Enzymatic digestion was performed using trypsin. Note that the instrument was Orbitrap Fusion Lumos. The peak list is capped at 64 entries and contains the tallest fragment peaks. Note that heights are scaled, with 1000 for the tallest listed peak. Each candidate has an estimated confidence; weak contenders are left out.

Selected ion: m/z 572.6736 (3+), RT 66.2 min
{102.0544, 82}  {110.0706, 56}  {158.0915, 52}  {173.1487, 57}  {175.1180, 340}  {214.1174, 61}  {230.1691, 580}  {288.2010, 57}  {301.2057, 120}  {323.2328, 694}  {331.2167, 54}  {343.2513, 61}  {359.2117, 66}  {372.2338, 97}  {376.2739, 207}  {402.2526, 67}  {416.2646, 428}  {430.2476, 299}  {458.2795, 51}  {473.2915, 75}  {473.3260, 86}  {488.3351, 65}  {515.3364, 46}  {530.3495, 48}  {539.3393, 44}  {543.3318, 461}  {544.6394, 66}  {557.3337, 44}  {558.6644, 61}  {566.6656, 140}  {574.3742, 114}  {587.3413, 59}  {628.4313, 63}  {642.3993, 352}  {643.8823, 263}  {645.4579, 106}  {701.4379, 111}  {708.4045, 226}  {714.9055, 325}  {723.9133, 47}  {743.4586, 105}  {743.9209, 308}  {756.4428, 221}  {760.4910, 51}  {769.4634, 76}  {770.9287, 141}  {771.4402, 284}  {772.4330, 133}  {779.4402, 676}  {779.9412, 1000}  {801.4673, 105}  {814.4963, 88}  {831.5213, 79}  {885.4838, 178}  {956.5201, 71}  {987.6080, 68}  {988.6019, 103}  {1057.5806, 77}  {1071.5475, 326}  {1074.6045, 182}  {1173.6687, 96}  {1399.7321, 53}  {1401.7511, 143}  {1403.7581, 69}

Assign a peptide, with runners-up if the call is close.
(tmt)-AELVNEADK(tmt)LR
Confidence: 0.99

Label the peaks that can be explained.
ion	m/z
y3++	323.2328
tag ion	230.1691
b3	543.3318
y5++	416.2646
b4	642.3993
y1	175.1180
b8	1071.5475
b9++	714.9055
b2	430.2476
b10++	771.4402
y9++	643.8823
y10++	708.4045
b5	756.4428
y7	1074.6045
b6	885.4838
prec-H2O+++	566.6656
b1	301.2057
y3	645.4579
y4-NH3	743.4586
y4-NH3++	372.2338
y8	1173.6687
y5-NH3	814.4963
Imm-E	102.0544
y5	831.5213
y7-NH3	1057.5806
internal DK(tmt)	473.2915
b7	956.5201
a2	402.2526
y3-NH3	628.4313
internal VN	214.1174
y8++	587.3413
y2	288.2010
y1-NH3	158.0915
y4	760.4910
a3	515.3364

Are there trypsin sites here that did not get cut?
Yes, 1; the enzyme did not cut after K9.

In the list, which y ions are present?
y1, y2, y3, y4, y5, y7, y8, y9 and y10.